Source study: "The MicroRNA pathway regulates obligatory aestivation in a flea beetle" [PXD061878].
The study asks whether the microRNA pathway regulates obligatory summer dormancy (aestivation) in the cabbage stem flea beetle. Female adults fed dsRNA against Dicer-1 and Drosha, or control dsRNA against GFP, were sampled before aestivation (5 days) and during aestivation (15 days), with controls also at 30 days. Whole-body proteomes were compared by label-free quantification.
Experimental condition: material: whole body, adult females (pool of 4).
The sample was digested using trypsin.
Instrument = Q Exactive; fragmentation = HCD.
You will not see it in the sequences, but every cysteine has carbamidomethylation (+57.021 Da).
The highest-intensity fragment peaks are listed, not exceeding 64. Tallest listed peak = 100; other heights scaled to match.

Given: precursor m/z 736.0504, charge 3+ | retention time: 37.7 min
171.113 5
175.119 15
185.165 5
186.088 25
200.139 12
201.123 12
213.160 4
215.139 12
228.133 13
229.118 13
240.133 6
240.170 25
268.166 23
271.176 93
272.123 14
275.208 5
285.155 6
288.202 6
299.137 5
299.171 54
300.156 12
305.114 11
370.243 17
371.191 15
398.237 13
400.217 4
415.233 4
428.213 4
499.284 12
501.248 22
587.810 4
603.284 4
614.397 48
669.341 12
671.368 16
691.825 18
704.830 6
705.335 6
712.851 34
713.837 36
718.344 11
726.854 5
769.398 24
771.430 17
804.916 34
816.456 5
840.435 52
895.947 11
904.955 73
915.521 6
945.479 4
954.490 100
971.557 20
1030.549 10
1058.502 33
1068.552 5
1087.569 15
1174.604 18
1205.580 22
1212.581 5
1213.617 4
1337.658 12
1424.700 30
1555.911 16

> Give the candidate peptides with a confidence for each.
AGGIVEAAISYSGDVSDPNKKK
Chance of being right: 99%
Other contenders: none

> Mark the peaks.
{"171.113": "internal GI", "185.165": "internal IV-CO", "186.088": "b3", "201.123": "internal IS", "213.160": "internal IV", "228.133": "internal GGI", "229.118": "internal VE", "271.176": "a4", "272.123": "internal EAA", "275.208": "y2", "299.171": "b4", "300.156": "internal VEA", "370.243": "a5", "371.191": "internal VEAA", "398.237": "b5", "400.217": "y7-NH3²⁺", "587.810": "y11²⁺", "614.397": "y5", "669.341": "y12²⁺", "712.851": "y13²⁺", "769.398": "y14²⁺", "804.916": "y15²⁺", "816.456": "y7", "840.435": "y16²⁺", "895.947": "y17-H2O²⁺", "904.955": "y17²⁺", "915.521": "y8", "945.479": "y18-H2O²⁺", "954.490": "y18²⁺", "1030.549": "y9", "1087.569": "y10", "1174.604": "y11", "1337.658": "y12", "1424.700": "y13"}